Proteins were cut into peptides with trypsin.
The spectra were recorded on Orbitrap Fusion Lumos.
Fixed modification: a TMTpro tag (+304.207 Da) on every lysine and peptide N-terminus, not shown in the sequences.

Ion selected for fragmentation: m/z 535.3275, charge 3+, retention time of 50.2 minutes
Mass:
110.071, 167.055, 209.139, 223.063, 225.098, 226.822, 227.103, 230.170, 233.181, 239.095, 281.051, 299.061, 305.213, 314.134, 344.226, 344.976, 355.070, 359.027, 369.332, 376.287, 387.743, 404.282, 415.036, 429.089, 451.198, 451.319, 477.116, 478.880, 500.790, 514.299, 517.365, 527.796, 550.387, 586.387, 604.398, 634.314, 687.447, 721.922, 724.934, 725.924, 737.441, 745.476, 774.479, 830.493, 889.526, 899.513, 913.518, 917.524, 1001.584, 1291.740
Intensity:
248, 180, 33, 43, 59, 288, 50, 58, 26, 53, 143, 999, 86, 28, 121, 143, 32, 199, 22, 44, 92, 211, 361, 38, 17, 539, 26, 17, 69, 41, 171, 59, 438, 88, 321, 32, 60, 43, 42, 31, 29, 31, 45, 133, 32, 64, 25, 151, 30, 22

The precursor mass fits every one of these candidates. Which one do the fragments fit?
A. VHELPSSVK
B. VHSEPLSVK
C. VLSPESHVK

Answer C: VLSPESHVK.

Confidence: near certain, 99%
Annotation: 110.071 immonium H | 225.098 internal-SH | 227.103 internal-PE | 305.213 intact tag | 314.134 internal-SPE | 344.226 y3++ | 376.287 a1+ | 387.743 y4++ | 404.282 b1+ | 451.319 y1+ | 500.790 y6++ | 517.365 b2+ | 527.796 b7++ | 550.387 y2+ | 586.387 b3-H2O+ | 604.398 b3+ | 687.447 y3+ | 774.479 y4+ | 830.493 b5+ | 889.526 a6+ | 899.513 b6-H2O+ | 917.524 b6+